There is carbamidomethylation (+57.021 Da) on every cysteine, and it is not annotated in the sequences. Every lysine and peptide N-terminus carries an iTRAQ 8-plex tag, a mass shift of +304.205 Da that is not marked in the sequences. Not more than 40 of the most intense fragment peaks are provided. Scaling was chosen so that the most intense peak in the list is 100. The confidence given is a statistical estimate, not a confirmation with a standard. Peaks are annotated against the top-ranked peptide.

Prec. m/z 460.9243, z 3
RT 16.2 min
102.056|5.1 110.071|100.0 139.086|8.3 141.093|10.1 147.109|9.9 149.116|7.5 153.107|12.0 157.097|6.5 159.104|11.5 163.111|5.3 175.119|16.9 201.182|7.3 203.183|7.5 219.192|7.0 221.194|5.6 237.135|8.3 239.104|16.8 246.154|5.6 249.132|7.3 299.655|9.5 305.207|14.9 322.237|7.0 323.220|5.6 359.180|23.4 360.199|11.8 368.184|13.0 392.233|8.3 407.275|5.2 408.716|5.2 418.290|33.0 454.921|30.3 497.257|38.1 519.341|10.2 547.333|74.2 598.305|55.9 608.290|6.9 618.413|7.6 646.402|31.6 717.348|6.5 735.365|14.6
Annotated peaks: 175.119 y1 +R | 246.154 y2 +A | 360.199 y3 +N | 497.257 y4 +H | 249.132 y4++ | 598.305 y5 +T | 299.655 y5++ | 735.365 y6 +H | 368.184 y6++ | 418.290 b1 +L | 547.333 b2 +E | 646.402 b3 +V | 392.233 b4++ +H | 717.348 y6-H2O | 359.180 y6-H2O++ | 408.716 y7-H2O++ | 519.341 a2 | 618.413 a3 | 454.921 precursor-H2O+++ | 237.135 internal VH | 102.056 immonium E | 110.071 immonium H
Proposed sequence: LEVHTHNAR - 99%
Mods: only the fixed ones | Precursor mass error: -4.8 ppm | Share of listed intensity explained: 77% | Backbone bonds with an ion: 8 of 8 | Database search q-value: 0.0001 | From protein: Aminopeptidase NAALADL1 (C7M84_003070, A0A423TP75) | Organism: Penaeus vannamei | Specificity: one end was not made by the enzyme | Residues the ladder does not order: none

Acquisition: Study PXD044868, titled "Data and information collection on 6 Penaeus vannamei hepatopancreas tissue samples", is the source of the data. Taxonomy: Penaeus vannamei. Digestion enzyme: trypsin. Instrument = Q Exactive HF.